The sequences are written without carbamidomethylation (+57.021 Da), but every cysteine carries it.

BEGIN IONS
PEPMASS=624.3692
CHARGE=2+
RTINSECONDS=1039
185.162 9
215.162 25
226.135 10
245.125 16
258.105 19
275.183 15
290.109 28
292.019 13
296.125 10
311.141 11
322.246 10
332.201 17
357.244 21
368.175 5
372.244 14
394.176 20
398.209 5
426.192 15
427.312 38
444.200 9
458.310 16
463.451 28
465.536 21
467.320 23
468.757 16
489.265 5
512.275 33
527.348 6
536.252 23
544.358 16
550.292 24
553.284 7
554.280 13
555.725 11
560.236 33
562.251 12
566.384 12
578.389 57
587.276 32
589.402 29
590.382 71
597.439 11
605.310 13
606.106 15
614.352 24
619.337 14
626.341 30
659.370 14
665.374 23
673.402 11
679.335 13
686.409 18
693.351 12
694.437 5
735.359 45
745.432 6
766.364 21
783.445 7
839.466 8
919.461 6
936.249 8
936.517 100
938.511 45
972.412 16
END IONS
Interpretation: VLVPGPAQEIPK 0.90
Elemental formula: C58H98N14O16
Theoretical neutral mass: 1246.7285 Da
Matched intensity: 15%
Cleavages seen: 4 of 11
Observed mass: 1246.724 Da
Peak annotations: a2 185.162, y3 357.244, y9^2 468.757, y5 614.352, b8-NH3 745.432, y8 839.466, y9 936.517

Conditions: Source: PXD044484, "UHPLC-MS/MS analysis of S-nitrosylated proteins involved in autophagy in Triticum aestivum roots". The sample originates from Triticum aestivum. The study examines protein S-nitrosylation in wheat roots during induced autophagy. Roots were incubated in water (control), antimycin A, potassium nitrite or S-nitrosoglutathione, and gel bands reacting with anti-S-nitrosocysteine antibodies were cut and identified by bottom-up proteomics. Experimental condition: strain: Kazanskaya Yubileinaya; material: root tips; extract: water-soluble proteins, in-gel trypsin digest of excised gel band. Proteins were cut into peptides with trypsin. The peptides were measured on timsTOF Pro 2.